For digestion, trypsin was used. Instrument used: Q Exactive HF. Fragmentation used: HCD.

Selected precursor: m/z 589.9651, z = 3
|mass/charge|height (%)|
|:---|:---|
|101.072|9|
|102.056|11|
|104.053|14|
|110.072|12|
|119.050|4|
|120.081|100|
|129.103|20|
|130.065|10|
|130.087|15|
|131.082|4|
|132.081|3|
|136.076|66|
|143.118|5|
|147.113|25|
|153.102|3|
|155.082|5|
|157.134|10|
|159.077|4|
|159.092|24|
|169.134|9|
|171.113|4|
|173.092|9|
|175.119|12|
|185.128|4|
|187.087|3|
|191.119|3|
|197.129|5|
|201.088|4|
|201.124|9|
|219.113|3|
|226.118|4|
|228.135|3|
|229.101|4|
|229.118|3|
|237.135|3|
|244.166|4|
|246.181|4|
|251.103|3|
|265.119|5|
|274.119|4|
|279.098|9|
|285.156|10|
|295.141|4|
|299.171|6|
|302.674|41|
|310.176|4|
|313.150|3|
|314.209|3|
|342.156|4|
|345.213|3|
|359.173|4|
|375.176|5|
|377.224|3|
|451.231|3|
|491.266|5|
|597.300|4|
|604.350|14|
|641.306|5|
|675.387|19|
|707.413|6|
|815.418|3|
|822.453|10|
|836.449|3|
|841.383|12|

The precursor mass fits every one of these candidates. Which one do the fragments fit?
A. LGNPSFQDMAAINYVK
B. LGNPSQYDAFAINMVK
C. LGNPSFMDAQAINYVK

Final answer: B, LGNPSQYDAFAINMVK.

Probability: 0.99
Labelled peaks: {"101.072": "immonium Q", "104.053": "immonium M", "120.081": "immonium F", "129.103": "y1-H2O+", "130.087": "y1-NH3+", "136.076": "immonium Y", "143.118": "a2+", "147.113": "y1+", "153.102": "b2-H2O+", "157.134": "int(AI-CO)", "171.113": "b2+", "185.128": "int(AI)", "191.119": "int(AF-CO)", "219.113": "int(AF)", "228.135": "int(IN)", "246.181": "y2+", "251.103": "int(YD-CO)", "279.098": "int(YD)", "285.156": "b3+", "295.141": "int(PSQ-H2O)", "299.171": "int(AIN)", "302.674": "y5++", "313.150": "int(PSQ)", "359.173": "int(INM)", "377.224": "y3+", "451.231": "b5-H2O+", "491.266": "y4+", "597.300": "b6+", "604.350": "y5+", "675.387": "y6+", "822.453": "y7+"}